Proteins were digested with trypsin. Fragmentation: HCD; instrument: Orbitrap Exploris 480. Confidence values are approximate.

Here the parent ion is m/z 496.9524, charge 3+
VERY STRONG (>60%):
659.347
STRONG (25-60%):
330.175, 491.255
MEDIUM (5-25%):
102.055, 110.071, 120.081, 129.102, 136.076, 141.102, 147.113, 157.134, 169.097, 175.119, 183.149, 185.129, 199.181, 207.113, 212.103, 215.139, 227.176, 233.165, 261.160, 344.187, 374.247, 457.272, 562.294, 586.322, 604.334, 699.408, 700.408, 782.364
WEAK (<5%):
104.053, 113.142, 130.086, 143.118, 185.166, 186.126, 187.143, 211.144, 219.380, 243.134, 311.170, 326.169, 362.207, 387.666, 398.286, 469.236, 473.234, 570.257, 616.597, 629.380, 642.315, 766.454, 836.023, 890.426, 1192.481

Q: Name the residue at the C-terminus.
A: Arginine, symbol R.

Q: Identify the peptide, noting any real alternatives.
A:
1) LETLFLLPASQTR - almost certain

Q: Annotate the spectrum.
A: {"y1 +R": 175.119, "y4 +SQT": 491.255, "y5 +A": 562.294, "y6 +P": 659.347, "y6^2+": 330.175, "b2 +LE": 243.134, "b4 +TL": 457.272, "b5 +F": 604.334, "y6-NH3": 642.315, "b3-H2O": 326.169, "b5-H2O": 586.322, "b6-H2O": 699.408, "a2": 215.139, "PA-CO internal": 141.102, "PA internal": 169.097, "LP-CO internal": 183.149, "LL-CO internal": 199.181, "LP internal": 211.144, "LL internal": 227.176, "LF-CO internal": 233.165, "LF internal": 261.160, "TLF internal": 362.207, "LFL internal": 374.247, "Imm-E": 102.055, "Imm-F": 120.081}